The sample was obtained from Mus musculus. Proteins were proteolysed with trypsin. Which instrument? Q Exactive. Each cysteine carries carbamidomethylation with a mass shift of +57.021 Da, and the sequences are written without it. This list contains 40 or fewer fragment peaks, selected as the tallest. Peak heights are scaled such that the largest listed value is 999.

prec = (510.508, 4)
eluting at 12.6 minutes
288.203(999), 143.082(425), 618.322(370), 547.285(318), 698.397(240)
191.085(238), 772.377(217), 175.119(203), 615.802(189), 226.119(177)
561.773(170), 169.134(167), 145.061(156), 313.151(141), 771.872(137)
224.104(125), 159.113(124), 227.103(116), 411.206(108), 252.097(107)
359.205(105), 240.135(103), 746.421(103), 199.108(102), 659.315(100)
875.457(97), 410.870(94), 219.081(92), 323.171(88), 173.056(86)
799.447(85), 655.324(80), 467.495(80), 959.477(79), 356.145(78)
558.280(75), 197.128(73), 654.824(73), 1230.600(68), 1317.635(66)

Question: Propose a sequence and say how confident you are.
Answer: DGPVKPQSPEEEKAGSDLR - high

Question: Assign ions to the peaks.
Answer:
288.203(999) y2, 143.082(425) ?, 618.322(370) y6, 547.285(318) y5, 698.397(240) ?
191.085(238) ?, 772.377(217) y14 2+ M+1, 175.119(203) y1, 615.802(189) y11 2+, 226.119(177) int(PQ)
561.773(170) ?, 169.134(167) int(PV-CO), 145.061(156) a2, 313.151(141) int(PQS), 771.872(137) y14 2+
224.104(125) ?, 159.113(124) ?, 227.103(116) int(PE), 411.206(108) y11 3+ M+1, 252.097(107) b3-H2O
359.205(105) ?, 240.135(103) b5-H2O 2+, 746.421(103) y7, 199.108(102) int(PE-CO), 659.315(100) y12 2+
875.457(97) y8, 410.870(94) y11 3+, 219.081(92) ?, 323.171(88) ?, 173.056(86) b2
799.447(85) ?, 655.324(80) ?, 467.495(80) y17 4+, 959.477(79) ?, 356.145(78) int(PEE)
558.280(75) ?, 197.128(73) int(PV), 654.824(73) ?, 1230.600(68) y11, 1317.635(66) y12